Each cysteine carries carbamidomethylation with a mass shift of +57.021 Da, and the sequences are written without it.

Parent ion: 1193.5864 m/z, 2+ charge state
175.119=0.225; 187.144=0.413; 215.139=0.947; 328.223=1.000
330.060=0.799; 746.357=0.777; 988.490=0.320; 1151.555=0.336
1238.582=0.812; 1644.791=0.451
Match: TILVADEGSYVSYIEGCSAPVR (fairly high)
Calculated mass: 2385.1522 Da
Intensity explained: 79%
Bonds covered: 7 of 21
Measured neutral mass: 2385.158 Da
Marked peaks:
175.119,y(1) +R
746.357,y(7)
988.490,y(9) +IE
1151.555,y(10) +Y
1238.582,y(11) +S
215.139,b(2) +TI
328.223,b(3) +L
187.144,a(2)

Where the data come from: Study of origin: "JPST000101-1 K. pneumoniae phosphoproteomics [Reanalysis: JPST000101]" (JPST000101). The sample under study is from Klebsiella pneumoniae. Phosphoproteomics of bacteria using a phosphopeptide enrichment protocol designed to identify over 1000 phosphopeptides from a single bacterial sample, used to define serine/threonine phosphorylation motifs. Recorded for this sample: extract: phosphopeptide enrichment. The proteins underwent trypsin digestion. The instrument was TripleTOF 5600.